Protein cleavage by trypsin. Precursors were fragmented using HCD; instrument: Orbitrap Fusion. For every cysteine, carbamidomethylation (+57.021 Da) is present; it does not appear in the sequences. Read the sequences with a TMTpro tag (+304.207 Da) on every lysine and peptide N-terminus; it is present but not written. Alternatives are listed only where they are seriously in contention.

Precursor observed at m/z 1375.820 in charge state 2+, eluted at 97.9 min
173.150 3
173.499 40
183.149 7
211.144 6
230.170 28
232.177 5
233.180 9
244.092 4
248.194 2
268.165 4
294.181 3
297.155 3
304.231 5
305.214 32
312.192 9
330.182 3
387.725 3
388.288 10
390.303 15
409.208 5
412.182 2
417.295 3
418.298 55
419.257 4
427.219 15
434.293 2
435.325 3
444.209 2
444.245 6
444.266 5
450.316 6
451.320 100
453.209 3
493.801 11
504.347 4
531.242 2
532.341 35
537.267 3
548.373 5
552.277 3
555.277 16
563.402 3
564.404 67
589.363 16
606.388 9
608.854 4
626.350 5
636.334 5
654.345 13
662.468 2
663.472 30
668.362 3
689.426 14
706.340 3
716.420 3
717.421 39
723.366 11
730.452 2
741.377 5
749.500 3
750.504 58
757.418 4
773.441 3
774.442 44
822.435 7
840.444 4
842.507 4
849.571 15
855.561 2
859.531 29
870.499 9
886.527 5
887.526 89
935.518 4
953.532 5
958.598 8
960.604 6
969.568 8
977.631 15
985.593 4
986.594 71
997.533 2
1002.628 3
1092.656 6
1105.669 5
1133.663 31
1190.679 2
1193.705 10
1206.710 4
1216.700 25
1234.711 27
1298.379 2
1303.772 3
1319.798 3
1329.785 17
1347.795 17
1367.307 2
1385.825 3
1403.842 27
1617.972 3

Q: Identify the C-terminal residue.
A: K, that is, lysine.

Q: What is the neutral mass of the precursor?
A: By the relation M = (m/z − 1.00728) × 2, M is 2749.625 Da.

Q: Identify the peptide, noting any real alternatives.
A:
- LNGQGLVFTLPLTDQVSVIK | 0.99

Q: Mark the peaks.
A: 183.149: int. LP-CO, 211.144: int. LP, 244.092: int. DQ, 294.181: int. TLP-H2O, 305.214: whole tag, 312.192: int. TLP, 390.303: a1, 418.298: b1, 427.219: int. PLTD, 434.293: y1-NH3, 444.209: int. TDQV, 451.320: y1, 504.347: a2, 532.341: b2, 555.277: int. PLTDQ, 564.404: y2, 589.363: b3, 654.345: int. PLTDQV, 663.472: y3, 689.426: a4, 717.421: b4, 750.504: y4, 757.418: b5-NH3, 774.442: b5, 849.571: y5, 859.531: a6, 870.499: b6-NH3, 887.526: b6, 958.598: a7, 960.604: y6-NH3, 969.568: b7-NH3, 977.631: y6, 986.594: b7, 1092.656: y7, 1105.669: a8, 1133.663: b8, 1193.705: y8, 1206.710: a9, 1216.700: b9-H2O, 1234.711: b9, 1319.798: a10, 1329.785: b10-H2O, 1347.795: b10, 1367.307: precursor-NH3^2+, 1385.825: y10-H2O, 1403.842: y10, 1617.972: y12

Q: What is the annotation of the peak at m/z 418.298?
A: m/z 418.298 is identified as b1, representing the first residue (L), charge 1+.

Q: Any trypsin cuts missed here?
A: None.

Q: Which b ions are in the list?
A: b1, b2, b3, b4, b5, b6, b7, b8, b9 and b10.

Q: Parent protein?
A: Splicing factor 3A subunit 1 (Sf3a1, D3ZQM0), residues 720 to 739.